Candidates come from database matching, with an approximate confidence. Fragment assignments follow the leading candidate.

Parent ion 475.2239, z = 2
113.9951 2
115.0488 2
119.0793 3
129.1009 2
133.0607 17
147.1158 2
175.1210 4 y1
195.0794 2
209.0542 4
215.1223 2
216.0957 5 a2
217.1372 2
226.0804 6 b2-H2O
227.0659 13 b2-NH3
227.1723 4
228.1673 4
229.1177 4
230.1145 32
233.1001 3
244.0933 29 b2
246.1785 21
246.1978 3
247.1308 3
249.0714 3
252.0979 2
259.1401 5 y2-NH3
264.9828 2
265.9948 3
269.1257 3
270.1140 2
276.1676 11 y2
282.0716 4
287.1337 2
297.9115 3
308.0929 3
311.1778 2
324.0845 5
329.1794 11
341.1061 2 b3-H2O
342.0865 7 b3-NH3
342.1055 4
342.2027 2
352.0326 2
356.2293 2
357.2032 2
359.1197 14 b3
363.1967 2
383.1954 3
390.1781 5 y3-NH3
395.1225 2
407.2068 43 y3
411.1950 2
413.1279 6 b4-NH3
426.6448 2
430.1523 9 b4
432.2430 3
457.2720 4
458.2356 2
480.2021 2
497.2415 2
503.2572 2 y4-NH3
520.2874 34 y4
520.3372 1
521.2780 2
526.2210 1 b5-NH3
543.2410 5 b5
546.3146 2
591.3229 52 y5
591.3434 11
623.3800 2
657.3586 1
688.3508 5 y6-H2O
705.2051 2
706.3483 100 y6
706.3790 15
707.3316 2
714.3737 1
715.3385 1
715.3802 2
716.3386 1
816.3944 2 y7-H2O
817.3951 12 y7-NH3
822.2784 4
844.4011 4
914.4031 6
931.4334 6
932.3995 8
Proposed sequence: DQDAIMTR
Conf.: 99%
Formula: C37H64N12O15S | Monoisotopic mass: 948.4335 Da | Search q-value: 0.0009 | Order not shown by the fragments: D1-Q2

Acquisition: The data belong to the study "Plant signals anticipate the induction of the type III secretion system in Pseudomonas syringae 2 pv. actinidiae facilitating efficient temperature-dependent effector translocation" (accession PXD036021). The sample was sourced from Pseudomonas syringae. Proteolytic enzyme: trypsin. Measurements were performed with TripleTOF 5600 as the instrument.